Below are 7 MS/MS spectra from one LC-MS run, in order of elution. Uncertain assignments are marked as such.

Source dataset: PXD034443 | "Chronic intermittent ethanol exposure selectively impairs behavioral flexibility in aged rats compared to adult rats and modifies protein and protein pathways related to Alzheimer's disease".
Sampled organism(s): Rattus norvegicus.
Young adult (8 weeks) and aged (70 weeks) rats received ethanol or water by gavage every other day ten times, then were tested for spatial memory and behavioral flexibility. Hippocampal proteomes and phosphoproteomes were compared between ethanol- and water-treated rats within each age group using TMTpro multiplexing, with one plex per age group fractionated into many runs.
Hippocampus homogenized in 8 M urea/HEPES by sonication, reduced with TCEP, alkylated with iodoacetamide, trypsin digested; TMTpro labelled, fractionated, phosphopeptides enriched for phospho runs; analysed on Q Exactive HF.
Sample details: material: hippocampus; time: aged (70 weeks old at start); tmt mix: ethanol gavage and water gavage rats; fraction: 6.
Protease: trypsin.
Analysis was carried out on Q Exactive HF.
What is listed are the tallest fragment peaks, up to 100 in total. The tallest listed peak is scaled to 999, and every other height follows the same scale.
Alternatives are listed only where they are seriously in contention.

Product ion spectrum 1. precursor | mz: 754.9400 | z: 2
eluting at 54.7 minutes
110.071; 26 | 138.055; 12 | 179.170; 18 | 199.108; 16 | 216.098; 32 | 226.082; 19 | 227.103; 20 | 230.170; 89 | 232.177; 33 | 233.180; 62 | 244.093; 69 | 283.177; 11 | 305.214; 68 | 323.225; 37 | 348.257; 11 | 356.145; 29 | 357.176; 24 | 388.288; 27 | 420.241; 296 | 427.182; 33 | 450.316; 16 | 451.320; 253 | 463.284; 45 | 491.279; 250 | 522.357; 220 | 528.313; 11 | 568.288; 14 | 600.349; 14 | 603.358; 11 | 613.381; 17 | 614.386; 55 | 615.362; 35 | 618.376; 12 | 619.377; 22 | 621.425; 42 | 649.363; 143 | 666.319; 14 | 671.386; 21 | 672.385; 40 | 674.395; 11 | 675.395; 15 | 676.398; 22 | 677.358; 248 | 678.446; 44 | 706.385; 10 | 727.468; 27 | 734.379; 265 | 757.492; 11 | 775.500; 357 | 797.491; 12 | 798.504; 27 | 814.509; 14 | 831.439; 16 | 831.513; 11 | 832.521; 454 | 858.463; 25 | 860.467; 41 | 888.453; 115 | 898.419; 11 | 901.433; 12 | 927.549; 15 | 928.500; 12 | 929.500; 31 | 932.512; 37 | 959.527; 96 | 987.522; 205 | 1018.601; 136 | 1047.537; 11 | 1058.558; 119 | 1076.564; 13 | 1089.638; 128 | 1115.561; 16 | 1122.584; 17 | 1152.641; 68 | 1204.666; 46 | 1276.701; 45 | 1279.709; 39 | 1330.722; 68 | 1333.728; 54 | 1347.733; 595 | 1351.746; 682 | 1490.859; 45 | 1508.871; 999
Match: [TMTpro]-DAWGPGVAK[TMTpro]
Est. probability: 0.99
Modified residues: a TMTpro tag on the N-terminus and a TMTpro tag on K9; Source protein: Transferrin receptor protein 1 (Tfrc, Q99376); Organism: Rattus norvegicus; Observed mass: 1507.865 Da
Fragment matches: whole tag at 305.214 | b1 at 420.241 | y1 at 451.320 | a2 at 463.284 | b2 at 491.279 | y2 at 522.357 | y3 at 621.425 | a3 at 649.363 | b3 at 677.358 | y4 at 678.446 | a4 at 706.385 | b4 at 734.379 | y5 at 775.500 | b5 at 831.439 | y6 at 832.521 | b6 at 888.453 | a7 at 959.527 | b7 at 987.522 | y7 at 1018.601 | b8 at 1058.558 | y8 at 1089.638 | precursor at 1508.871

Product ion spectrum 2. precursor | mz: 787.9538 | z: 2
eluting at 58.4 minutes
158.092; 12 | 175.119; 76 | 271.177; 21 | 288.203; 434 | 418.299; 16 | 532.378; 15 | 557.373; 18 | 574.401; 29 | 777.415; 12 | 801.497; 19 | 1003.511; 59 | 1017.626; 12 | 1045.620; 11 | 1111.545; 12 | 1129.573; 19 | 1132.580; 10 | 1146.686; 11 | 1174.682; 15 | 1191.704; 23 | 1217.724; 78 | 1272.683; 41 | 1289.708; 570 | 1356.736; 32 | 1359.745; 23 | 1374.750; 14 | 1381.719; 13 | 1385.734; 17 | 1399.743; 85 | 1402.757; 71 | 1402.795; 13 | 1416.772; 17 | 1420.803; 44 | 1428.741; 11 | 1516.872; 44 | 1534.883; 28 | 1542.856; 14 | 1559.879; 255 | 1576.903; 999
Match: [TMTpro]-LRPEMLQDLR
Est. probability: 0.90
Modified residues: a TMTpro tag on the N-terminus; Observed mass: 1573.893 Da
Fragment matches: y1-17 at 158.092 | y1 at 175.119 | y2-17 at 271.177 | y2 at 288.203 | b1 at 418.299 | b2-17 at 557.373 | b2 at 574.401

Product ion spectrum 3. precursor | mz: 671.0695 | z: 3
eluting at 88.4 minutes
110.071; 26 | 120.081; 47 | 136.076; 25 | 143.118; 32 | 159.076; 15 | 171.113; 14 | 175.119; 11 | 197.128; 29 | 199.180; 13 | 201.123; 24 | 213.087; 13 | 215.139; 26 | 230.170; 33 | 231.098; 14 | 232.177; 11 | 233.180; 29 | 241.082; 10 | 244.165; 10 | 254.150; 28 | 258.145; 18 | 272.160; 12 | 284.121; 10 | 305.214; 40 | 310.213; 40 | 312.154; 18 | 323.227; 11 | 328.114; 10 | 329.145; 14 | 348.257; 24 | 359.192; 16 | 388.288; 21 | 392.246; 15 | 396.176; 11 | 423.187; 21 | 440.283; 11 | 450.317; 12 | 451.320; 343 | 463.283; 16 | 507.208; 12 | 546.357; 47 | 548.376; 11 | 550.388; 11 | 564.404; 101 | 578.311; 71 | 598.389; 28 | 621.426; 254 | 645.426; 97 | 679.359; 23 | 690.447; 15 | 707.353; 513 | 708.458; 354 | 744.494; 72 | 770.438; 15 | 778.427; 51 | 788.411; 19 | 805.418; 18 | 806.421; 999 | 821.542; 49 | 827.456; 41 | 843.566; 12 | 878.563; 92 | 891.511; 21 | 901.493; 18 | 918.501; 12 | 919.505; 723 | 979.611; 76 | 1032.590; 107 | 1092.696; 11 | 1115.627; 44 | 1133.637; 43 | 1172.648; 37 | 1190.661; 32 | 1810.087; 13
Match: [TMTpro]-SADEVLITGISGLK[TMTpro]
Est. probability: 0.99
Modified residues: a TMTpro tag on the N-terminus and a TMTpro tag on K14; Observed mass: 2010.187 Da
Fragment matches: internal-GI-28 at 143.118 | internal-TG at 159.076 | internal-GI at 171.113 | internal-IT-18 at 197.128 | internal-IS at 201.123 | internal-IT at 215.139 | internal-ITG-18 at 254.150 | internal-GIS at 258.145 | internal-ITG at 272.160 | whole tag at 305.214 | internal-TGIS at 359.192 | b1 at 392.246 | y1 at 451.320 | b2 at 463.283 | y2 at 564.404 | b3 at 578.311 | y3 at 621.426 | a4 at 679.359 | y4-18 at 690.447 | b4 at 707.353 | y4 at 708.458 | a5 at 778.427 | b5-18 at 788.411 | b5 at 806.421 | y5 at 821.542 | y6 at 878.563 | a6 at 891.511 | b6-18 at 901.493 | b6 at 919.505 | y7 at 979.611 | b7 at 1032.590 | y8 at 1092.696 | b8-18 at 1115.627 | b8 at 1133.637 | b9-18 at 1172.648 | b9 at 1190.661

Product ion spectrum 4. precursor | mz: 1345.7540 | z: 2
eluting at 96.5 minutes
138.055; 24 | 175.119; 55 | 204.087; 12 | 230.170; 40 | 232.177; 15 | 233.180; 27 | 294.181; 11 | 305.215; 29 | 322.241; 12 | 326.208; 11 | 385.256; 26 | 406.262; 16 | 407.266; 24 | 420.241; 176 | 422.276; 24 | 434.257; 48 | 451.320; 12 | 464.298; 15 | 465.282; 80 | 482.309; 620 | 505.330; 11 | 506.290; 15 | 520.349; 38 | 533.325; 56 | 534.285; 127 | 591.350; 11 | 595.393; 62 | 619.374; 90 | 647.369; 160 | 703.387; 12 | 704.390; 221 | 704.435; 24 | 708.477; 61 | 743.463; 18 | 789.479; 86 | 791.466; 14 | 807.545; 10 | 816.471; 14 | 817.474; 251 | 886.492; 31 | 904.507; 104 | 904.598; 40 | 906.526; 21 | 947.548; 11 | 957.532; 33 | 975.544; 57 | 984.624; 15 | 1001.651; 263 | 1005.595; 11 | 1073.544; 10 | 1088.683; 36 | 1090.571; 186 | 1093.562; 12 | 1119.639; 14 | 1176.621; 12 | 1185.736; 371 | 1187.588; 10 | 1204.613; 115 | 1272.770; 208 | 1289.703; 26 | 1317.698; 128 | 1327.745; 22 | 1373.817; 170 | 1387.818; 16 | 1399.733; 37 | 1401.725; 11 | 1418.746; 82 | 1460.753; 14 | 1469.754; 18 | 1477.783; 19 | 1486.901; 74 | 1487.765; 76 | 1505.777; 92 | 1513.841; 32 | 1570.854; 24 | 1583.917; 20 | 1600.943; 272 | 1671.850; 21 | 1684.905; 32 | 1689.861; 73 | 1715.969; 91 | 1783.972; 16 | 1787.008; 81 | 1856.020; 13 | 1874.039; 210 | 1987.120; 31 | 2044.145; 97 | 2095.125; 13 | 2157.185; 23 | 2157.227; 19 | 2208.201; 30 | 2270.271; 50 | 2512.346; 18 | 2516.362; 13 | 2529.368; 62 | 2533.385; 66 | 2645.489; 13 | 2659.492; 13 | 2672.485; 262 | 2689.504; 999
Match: [TMTpro]-DNLGISADNLTSPSPPVLIPPLR
Est. probability: 0.99
Modified residues: a TMTpro tag on the N-terminus; Source protein: Ral GTPase-activating protein subunit alpha-1 (Ralgapa1, O55007); Organism: Rattus norvegicus; Observed mass: 2689.493 Da
Fragment matches: y1 at 175.119 | internal-PPV at 294.181 | whole tag at 305.215 | y3 at 385.256 | internal-PPVL at 407.266 | b1 at 420.241 | y4-18 at 464.298 | y4-17 at 465.282 | y4 at 482.309 | a2 at 506.290 | internal-PPVLI at 520.349 | b2 at 534.285 | internal-PSPPVL at 591.350 | y5 at 595.393 | a3 at 619.374 | b3 at 647.369 | b4 at 704.390 | y6 at 708.477 | a5 at 789.479 | y7 at 807.545 | b5 at 817.474 | b6-18 at 886.492 | b6 at 904.507 | y8 at 904.598 | a7 at 947.548 | b7-18 at 957.532 | b7 at 975.544 | y9-17 at 984.624 | y9 at 1001.651 | b8-17 at 1073.544 | y10 at 1088.683 | b8 at 1090.571 | a9 at 1176.621 | y11 at 1185.736 | b9-17 at 1187.588 | b9 at 1204.613 | y12 at 1272.770 | a10 at 1289.703 | b10 at 1317.698 | y13 at 1373.817 | b11-17 at 1401.725 | b11 at 1418.746 | a12 at 1477.783 | y14 at 1486.901 | b12-18 at 1487.765 | b12 at 1505.777 | y15-17 at 1583.917 | y15 at 1600.943 | b14-18 at 1671.850 | b14 at 1689.861 | y16 at 1715.969 | y17 at 1787.008 | y18-18 at 1856.020 | y18 at 1874.039 | y19 at 1987.120 | y20 at 2044.145 | y21 at 2157.227

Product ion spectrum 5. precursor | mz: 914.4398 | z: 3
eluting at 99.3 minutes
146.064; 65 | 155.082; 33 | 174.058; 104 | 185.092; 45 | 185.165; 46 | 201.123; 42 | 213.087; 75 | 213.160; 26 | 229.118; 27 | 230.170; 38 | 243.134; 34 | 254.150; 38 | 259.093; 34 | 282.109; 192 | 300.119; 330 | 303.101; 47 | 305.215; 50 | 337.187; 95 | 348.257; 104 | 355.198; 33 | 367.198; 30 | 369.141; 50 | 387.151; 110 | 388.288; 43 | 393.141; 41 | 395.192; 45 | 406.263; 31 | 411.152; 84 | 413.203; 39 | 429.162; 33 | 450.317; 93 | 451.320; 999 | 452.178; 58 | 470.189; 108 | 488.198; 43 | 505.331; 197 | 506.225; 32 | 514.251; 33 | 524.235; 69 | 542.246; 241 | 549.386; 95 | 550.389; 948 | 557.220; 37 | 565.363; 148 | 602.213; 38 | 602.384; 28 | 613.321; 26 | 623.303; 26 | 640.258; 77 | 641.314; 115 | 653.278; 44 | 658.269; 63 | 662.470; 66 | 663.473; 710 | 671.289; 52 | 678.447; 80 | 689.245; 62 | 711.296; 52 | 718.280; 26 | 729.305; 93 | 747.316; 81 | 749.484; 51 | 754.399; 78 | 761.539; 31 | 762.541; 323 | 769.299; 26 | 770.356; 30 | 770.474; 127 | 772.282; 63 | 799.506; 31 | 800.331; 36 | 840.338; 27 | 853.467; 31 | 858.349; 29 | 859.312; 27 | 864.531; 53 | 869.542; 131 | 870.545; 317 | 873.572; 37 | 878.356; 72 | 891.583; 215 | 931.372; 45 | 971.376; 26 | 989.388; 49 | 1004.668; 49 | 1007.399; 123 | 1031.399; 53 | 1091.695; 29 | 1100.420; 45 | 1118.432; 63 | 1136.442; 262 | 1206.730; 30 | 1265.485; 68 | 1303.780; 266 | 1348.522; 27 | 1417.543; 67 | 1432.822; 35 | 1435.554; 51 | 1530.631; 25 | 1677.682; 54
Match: [Acetyl]-MEPSDSTSTAMEEPDSLEVLVK[TMTpro]
Est. probability: 0.99
Modified residues: acetylation on the N-terminus and a TMTpro tag on K22; Observed mass: 2740.298 Da
Fragment matches: a1 at 146.064 | b1 at 174.058 | internal-PS at 185.092 | internal-VL-28 at 185.165 | internal-SL at 201.123 | internal-PD at 213.087 | internal-VL at 213.160 | internal-EV at 229.118 | internal-LE at 243.134 | internal-EE at 259.093 | internal-PSD-18 at 282.109 | internal-PSD at 300.119 | b2 at 303.101 | whole tag at 305.215 | internal-PSDS at 387.151 | internal-PDSL at 413.203 | internal-EPSD at 429.162 | y1 at 451.320 | internal-PSDST at 488.198 | internal-PDSLE at 542.246 | y2 at 550.389 | b5 at 602.213 | internal-PDSLEV at 641.314 | y3 at 663.473 | b6 at 689.245 | y4 at 762.541 | b7-18 at 772.282 | b8-18 at 859.312 | y5-18 at 873.572 | y5 at 891.583 | y6 at 1004.668 | b10-18 at 1031.399 | y7 at 1091.695 | y8 at 1206.730 | y9 at 1303.780 | y10 at 1432.822

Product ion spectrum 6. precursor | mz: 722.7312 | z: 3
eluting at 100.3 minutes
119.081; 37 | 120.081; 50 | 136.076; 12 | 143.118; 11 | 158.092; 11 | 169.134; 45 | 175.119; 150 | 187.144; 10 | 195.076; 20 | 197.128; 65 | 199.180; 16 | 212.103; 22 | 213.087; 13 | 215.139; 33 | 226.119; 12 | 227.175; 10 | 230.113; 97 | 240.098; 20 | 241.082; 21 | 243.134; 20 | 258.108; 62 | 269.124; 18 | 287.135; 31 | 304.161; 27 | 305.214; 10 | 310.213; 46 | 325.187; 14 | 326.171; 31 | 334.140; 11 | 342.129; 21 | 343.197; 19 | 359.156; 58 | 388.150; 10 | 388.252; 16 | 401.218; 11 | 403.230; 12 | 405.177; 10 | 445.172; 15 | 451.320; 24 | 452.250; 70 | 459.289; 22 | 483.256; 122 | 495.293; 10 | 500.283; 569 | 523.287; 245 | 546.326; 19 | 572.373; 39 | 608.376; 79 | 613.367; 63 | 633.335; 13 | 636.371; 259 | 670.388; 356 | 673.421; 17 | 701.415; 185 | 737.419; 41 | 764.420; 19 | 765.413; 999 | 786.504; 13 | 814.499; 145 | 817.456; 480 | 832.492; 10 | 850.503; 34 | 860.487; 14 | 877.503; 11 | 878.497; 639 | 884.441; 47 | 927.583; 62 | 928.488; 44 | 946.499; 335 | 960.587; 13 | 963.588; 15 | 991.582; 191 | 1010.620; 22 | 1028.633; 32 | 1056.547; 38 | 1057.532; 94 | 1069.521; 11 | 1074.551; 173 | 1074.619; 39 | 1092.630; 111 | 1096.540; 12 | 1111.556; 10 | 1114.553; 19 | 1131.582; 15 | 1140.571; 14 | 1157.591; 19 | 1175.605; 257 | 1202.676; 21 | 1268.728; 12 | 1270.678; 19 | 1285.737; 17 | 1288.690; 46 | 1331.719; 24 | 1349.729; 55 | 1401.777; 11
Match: [TMTpro]-M[Oxidation]ALELLTQEFGIPVER
Est. probability: 0.99
Modified residues: a TMTpro tag on the N-terminus and oxidation on M1; Source protein: Alanine--tRNA ligase, cytoplasmic (Aars1, P50475); Organism: Rattus norvegicus; Observed mass: 2165.172 Da
Fragment matches: imm. F at 120.081 | y1-17 at 158.092 | internal-PV-28 at 169.134 | y1 at 175.119 | internal-LT-28 at 187.144 | internal-PV at 197.128 | internal-LL-28 at 199.180 | internal-TQ-18 at 212.103 | internal-LT at 215.139 | internal-LL at 227.175 | internal-TQ at 230.113 | internal-QE-18 at 240.098 | internal-LE at 243.134 | internal-QE at 258.108 | y2-17 at 287.135 | y2 at 304.161 | whole tag at 305.214 | internal-IPV at 310.213 | internal-LTQ-18 at 325.187 | internal-PVE at 326.171 | internal-EFG at 334.140 | internal-LTQ at 343.197 | internal-TQE at 359.156 | y3 at 403.230 | internal-QEF at 405.177 | b1 at 452.250 | b2-64 at 459.289 | y4-17 at 483.256 | a2 at 495.293 | y4 at 500.283 | b2 at 523.287 | b3-64 at 572.373 | a3 at 608.376 | y5 at 613.367 | b3 at 636.371 | y6 at 670.388 | b4-64 at 701.415 | a4 at 737.419 | b4 at 765.413 | b5-64 at 814.499 | y7 at 817.456 | a5 at 850.503 | b5-18 at 860.487 | b5 at 878.497 | b6-64 at 927.583 | y8-18 at 928.488 | y8 at 946.499 | a6 at 963.588 | b6 at 991.582 | b7-64 at 1028.633 | y9-18 at 1056.547 | y9-17 at 1057.532 | y9 at 1074.551 | b7-18 at 1074.619 | b7 at 1092.630 | y10-18 at 1157.591 | y10 at 1175.605 | b8-18 at 1202.676 | y11-18 at 1270.678 | b9-64 at 1285.737 | y11 at 1288.690 | b9-18 at 1331.719 | b9 at 1349.729 | y12 at 1401.777

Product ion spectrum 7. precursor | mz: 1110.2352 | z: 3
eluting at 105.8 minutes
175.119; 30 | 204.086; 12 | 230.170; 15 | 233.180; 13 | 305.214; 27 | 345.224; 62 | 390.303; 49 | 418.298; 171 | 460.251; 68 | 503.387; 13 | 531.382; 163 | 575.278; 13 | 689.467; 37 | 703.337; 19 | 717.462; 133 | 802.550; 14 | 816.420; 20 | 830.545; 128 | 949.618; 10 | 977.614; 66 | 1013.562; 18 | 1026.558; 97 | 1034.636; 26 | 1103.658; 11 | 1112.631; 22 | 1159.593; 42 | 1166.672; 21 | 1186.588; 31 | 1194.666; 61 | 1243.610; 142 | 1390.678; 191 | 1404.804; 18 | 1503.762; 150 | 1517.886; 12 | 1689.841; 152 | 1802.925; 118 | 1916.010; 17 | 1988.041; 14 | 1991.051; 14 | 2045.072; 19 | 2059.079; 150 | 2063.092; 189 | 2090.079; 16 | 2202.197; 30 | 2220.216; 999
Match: [TMTpro]-GFIYLDVPISDDSC[Carbamidomethyl]IAVPPLEGFVMNR
Est. probability: 0.60
Observed mass: 3327.684 Da
Fragment matches: y1 at 175.119 | whole tag at 305.214 | b6 at 1013.562 | b7 at 1112.631 | y10 at 1159.593 | y15 at 1689.841